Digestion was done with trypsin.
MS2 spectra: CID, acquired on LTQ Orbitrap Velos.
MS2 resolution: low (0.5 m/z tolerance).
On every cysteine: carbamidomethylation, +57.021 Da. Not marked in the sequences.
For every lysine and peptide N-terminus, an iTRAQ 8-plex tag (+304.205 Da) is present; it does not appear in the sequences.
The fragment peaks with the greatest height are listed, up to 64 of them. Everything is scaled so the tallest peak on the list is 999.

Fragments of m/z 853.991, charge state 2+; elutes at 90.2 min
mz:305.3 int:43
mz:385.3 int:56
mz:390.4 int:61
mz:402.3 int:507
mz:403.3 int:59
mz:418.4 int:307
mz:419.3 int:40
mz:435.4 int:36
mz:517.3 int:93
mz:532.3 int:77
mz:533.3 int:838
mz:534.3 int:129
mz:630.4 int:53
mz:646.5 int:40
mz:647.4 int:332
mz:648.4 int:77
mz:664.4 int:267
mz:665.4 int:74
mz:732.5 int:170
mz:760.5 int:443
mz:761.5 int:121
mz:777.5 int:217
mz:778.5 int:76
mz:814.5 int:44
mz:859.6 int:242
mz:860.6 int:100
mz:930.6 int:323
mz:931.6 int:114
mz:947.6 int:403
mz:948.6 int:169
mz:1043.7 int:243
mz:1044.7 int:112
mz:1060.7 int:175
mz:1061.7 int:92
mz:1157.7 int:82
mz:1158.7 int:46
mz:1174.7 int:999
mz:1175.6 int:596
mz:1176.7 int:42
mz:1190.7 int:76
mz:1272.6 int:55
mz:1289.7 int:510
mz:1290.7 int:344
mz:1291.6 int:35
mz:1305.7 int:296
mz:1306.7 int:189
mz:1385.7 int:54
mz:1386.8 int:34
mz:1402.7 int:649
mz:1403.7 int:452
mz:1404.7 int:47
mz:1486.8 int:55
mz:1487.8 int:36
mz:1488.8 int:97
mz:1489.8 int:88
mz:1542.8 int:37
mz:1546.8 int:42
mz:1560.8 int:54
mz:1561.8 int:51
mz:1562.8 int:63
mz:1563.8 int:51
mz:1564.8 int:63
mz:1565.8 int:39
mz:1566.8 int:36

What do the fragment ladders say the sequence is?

A neutral mass of 1705.967 Da follows from the precursor at m/z 853.991 with charge 2+.

y series | from C-terminus | start H2O + H+ (19.018):
y 402.3: +383.3 = unidentified residues
y 517.3: +115.0 = D
y 664.4: +147.1 = F
y 777.5: +113.1 = L/I
y 947.6: +170.1 = a gap, perhaps A + V, or G + L/I
y 1060.7: +113.1 = L/I
y 1174.7: +114.0 = N
y 1289.7: +115.0 = D
Subtract the last y ion from the whole peptide (MH+): 417.3 = L/I with the terminal +304.21

We read the b series from the N-terminus, starting from a proton (1.007):
b1 418.4: +417.4 = L/I with the terminal +304.21
b2 533.3: +114.9 = D
b3 647.4: +114.1 = N
b4 760.5: +113.1 = L/I
b5 859.6: +99.1 = V
b6 930.6: +71.0 = A
b7 1043.7: +113.1 = L/I
b8 1190.7: +147.0 = F
b9 1305.7: +115.0 = D
Step from the final b ion to the whole peptide (MH+ - H2O): 383.3 = unidentified residues

Reading, N- to C-terminus: LDNLVALFD[383.3] (unresolved stretches are given as masses). L stands for leucine or isoleucine, which have the same mass.

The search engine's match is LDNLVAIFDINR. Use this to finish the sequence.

Gap 383.3 -> INR (383.228)
Its calculated mass is 1705.967 Da, and the precursor gives 1705.967.

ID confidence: 99%
Assignments: 385.3 -> y3-NH3; 390.4 -> a1; 402.3 -> y3; 403.3 -> y3 13C; 418.4 -> b1; 419.3 -> b1 13C; 517.3 -> y4; 533.3 -> b2; 534.3 -> b2 13C; 630.4 -> b3-NH3; 646.5 -> y5-H2O; 647.4 -> b3; 648.4 -> b3 13C; 664.4 -> y5; 665.4 -> y5 13C; 732.5 -> a4; 760.5 -> b4; 761.5 -> b4 13C; 777.5 -> y6; 778.5 -> y6 13C; 859.6 -> b5; 860.6 -> b5 13C; 930.6 -> b6; 931.6 -> b6 13C; 947.6 -> y8; 948.6 -> y8 13C; 1043.7 -> b7; 1044.7 -> b7 13C; 1060.7 -> y9; 1061.7 -> y9 13C; 1157.7 -> y10-NH3; 1158.7 -> y10-NH3 13C; 1174.7 -> y10; 1175.6 -> y10 13C; 1190.7 -> b8; 1289.7 -> y11; 1290.7 -> y11 13C; 1305.7 -> b9; 1306.7 -> b9 13C